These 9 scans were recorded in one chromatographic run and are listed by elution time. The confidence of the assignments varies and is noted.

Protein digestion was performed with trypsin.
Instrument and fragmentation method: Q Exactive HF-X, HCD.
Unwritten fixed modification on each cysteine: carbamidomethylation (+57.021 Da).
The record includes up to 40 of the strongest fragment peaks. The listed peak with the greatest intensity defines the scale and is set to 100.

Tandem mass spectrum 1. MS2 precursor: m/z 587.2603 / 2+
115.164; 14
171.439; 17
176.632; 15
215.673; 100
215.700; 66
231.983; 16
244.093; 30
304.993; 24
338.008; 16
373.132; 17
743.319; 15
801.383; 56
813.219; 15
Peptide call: no confident match

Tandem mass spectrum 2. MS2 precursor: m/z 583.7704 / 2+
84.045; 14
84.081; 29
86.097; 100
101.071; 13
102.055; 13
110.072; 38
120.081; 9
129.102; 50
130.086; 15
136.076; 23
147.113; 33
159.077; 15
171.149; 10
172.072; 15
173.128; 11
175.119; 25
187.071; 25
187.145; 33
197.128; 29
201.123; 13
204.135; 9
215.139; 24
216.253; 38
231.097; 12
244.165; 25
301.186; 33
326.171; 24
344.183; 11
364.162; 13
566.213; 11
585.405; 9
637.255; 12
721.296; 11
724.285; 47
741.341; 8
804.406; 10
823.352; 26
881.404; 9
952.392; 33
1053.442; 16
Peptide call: ITEVSACACR (99%)
Fragment assignments: 175.119: y1; 566.213: y4; 637.255: y5; 724.285: y6; 823.352: y7; 952.392: y8; 1053.442: y9; 215.139: b2; 344.183: b3; 197.128: b2-H2O; 326.171: b3-H2O; 187.145: a2; 159.077: internal-SA; 231.097: internal-TE; 84.045: immonium E-H2O; 86.097: immonium L/I; 102.055: immonium E

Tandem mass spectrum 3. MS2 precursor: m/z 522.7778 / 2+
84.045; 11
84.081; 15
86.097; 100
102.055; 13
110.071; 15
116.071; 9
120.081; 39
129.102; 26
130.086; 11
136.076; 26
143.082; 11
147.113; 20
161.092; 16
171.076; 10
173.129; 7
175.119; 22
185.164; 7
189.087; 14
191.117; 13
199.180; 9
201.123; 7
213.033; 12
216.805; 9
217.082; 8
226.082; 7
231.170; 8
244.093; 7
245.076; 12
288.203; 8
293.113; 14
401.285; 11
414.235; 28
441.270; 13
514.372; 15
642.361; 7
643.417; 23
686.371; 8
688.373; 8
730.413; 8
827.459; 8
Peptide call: ENISLFGHK (55%)
Fragment assignments: 147.113: y1; 688.373: y6; 244.093: b2; 129.102: y1-H2O; 130.086: y1-NH3; 226.082: b2-H2O; 102.055: a1; 84.045: immonium E-H2O; 84.081: immonium K-NH3; 86.097: immonium L/I; 110.071: immonium H; 120.081: immonium F

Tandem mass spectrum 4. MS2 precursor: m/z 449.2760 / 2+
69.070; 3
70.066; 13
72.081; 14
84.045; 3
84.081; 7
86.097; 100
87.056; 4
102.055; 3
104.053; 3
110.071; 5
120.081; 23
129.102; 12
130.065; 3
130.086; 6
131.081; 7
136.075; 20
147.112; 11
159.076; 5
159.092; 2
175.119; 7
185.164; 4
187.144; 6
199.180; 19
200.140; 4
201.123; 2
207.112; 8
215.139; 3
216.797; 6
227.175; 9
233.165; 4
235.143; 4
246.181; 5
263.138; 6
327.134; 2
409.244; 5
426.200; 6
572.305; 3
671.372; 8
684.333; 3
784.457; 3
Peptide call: ILVYYVK (95%)
Fragment assignments: 147.112: y1; 246.181: y2; 409.244: y3; 572.305: y4; 671.372: y5; 784.457: y6; 227.175: b2; 129.102: y1-H2O; 130.086: y1-NH3; 199.180: a2; 235.143: internal-VY-CO; 263.138: internal-VY; 327.134: internal-YY; 426.200: internal-VYY; 72.081: immonium V; 84.081: immonium K-NH3; 86.097: immonium L/I; 136.075: immonium Y

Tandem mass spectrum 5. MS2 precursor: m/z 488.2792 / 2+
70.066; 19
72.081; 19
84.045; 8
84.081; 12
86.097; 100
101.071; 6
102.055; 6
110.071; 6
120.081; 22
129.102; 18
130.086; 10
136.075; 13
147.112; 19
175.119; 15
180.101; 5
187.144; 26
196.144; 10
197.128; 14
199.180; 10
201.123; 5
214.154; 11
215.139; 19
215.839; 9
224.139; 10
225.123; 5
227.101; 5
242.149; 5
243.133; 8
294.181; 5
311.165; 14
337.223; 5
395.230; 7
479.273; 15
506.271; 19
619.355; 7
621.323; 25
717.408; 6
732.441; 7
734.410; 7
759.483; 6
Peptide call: QLLPETFK (90%)
Fragment assignments: 147.112: y1; 294.181: y2; 395.230: y3; 621.323: y5; 311.165: y5++; 734.410: y6; 242.149: b2; 129.102: y1-H2O; 130.086: y1-NH3; 224.139: b2-H2O; 225.123: b2-NH3; 337.223: b3-H2O; 101.071: a1; 214.154: a2; 479.273: precursor-H2O++; 227.101: internal-PE; 70.066: immonium P; 84.045: immonium E-H2O; 84.081: immonium K-NH3; 86.097: immonium L/I; 102.055: immonium E; 120.081: immonium F

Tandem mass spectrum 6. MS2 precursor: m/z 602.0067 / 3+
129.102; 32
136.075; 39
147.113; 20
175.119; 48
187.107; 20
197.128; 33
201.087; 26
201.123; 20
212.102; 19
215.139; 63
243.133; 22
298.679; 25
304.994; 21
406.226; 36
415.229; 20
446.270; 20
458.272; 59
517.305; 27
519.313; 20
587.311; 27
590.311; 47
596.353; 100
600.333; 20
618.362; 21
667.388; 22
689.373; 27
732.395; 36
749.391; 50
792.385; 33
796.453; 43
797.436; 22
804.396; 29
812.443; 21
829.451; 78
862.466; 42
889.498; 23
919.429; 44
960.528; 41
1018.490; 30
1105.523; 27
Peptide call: ELQHQLILPNTAVTAR (99%)
Fragment assignments: 175.119: y1; 446.270: y4; 517.305: y5; 618.362: y6; 732.395: y7; 829.451: y8; 415.229: y8++; 243.133: b2; 749.391: b6; 862.466: b7; 406.226: y8-H2O++; 519.313: y10-H2O++; 215.139: a2

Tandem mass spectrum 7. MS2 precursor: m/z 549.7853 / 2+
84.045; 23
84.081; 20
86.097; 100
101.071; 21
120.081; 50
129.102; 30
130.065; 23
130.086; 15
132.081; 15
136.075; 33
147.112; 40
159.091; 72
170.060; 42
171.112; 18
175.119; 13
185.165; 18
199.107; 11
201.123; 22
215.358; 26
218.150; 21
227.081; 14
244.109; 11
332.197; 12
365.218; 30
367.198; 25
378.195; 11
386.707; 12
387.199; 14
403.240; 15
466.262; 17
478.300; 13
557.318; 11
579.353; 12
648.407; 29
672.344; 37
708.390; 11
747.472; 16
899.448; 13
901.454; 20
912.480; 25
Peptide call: WGFEVIGYK (95%)
Fragment assignments: 147.112: y1; 367.198: y3; 579.353: y5; 708.390: y6; 912.480: y8; 244.109: b2; 129.102: y1-H2O; 130.086: y1-NH3; 171.112: internal-IG; 84.045: immonium E-H2O; 84.081: immonium K-NH3; 86.097: immonium L/I; 120.081: immonium F; 136.075: immonium Y; 159.091: immonium W

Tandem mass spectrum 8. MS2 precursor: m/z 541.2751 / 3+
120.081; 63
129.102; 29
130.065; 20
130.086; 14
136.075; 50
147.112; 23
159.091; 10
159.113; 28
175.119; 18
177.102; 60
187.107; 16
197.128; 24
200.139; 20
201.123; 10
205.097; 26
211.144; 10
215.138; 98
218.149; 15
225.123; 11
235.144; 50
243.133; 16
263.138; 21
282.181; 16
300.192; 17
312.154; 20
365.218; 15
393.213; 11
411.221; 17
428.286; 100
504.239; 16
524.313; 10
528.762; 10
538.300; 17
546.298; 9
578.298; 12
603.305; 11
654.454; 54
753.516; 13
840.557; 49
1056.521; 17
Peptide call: no confident match

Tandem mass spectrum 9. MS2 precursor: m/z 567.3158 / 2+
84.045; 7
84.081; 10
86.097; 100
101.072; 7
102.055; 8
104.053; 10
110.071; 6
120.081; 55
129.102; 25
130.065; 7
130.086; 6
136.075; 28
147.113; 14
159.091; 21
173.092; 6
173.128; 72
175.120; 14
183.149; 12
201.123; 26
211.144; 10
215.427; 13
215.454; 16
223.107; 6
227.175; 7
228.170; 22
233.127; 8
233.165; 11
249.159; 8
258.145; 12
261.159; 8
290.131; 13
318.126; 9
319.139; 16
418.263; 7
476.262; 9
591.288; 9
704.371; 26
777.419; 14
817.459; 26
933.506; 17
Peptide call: SLGVDLMSLAK (80%)
Fragment assignments: 147.113: y1; 418.263: y4; 777.419: y7; 933.506: y9; 201.123: b2; 258.145: b3; 129.102: y1-H2O; 130.086: y1-NH3; 173.128: a2; 84.081: immonium K-NH3; 86.097: immonium L/I; 104.053: immonium M